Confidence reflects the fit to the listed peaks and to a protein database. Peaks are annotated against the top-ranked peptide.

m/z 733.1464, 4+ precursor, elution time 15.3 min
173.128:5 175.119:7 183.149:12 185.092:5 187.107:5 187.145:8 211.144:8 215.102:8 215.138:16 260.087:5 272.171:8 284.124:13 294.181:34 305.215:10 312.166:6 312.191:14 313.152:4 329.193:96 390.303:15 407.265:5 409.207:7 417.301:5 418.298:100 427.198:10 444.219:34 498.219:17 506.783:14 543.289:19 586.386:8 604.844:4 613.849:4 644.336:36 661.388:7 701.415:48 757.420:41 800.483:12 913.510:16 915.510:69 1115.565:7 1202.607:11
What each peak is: y1 +R = 175.119, y2 +P = 272.171, y3 +G = 329.193, y4 +N(+0.98) = 444.219, y5 +V = 543.289, y6 +T = 644.336, y7 +L = 757.420, y9 +GV = 913.510, y11 +SD = 1115.565, y12 +S = 1202.607, b1 +(+304.21)-I = 418.298, b3 +PA = 586.386, b4 +D = 701.415, b5 +V = 800.483, b6 +D = 915.510, y3-NH3 = 312.166, y4-NH3 = 427.198, a1 = 390.303, PL-CO internal = 183.149, DV-CO internal = 187.107, LT-CO internal = 187.145, PL internal = 211.144, DV internal = 215.102, LT internal = 215.138, SDG internal = 260.087, PAD internal = 284.124, PLT-H2O internal = 294.181, PLT internal = 312.191, PADVD internal = 498.219, intact tag = 305.215
Leading candidate: (+304.21)-IPADVDPLTITSSLSSDGVLTVN(+0.98)GPR
Estimated confidence: 0.99
PTMs: a TMTpro tag on the N-terminus and deamidation on N23
Explained intensity: 92%
Cleavages seen: 15 of 25
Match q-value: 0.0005
Neutral mass: 2928.556 Da

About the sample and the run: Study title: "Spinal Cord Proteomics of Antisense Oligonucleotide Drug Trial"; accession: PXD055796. The sample under study is from Homo sapiens. The sample: run type: fraction series; material: spinal cord tissue; extract: high-pH reversed-phase peptide fraction; fraction: 87. Protein cleavage by trypsin. Spectra from Orbitrap Astral, fragmentation method HCD.